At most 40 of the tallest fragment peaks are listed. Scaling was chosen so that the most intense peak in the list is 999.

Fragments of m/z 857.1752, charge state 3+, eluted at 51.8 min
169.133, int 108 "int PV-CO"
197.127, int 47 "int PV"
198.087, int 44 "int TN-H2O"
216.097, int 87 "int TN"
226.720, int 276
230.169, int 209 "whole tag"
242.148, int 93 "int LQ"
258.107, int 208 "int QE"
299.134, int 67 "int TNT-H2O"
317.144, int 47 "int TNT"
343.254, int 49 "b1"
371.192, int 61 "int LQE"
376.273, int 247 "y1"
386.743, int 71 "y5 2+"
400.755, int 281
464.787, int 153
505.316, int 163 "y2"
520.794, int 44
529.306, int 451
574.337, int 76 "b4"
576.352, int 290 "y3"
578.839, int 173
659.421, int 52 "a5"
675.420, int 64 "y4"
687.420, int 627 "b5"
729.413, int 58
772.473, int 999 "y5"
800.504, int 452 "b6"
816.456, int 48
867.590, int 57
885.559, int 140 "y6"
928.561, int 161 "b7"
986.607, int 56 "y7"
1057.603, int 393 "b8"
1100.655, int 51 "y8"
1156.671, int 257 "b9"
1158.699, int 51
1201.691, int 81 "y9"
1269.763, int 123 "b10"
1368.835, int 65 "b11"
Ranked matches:
1. (tmt)-LSSGLLQEVIVTNTLPVAEK(tmt) [99%]
Modified residues: a TMT 6/10/11-plex tag on the N-terminus and a TMT 6/10/11-plex tag on K20 | Monoisotopic mass: 2568.5144 Da | Error: -4.1 ppm | Share of listed intensity explained: 77% | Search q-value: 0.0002 | Observed mass: 2568.504 Da

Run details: This one is from Arabidopsis thaliana. Recorded for this sample: material: whole seedlings. The protein sample was treated with trypsin for digestion. Mass spectrometer Q Exactive, fragmentation HCD.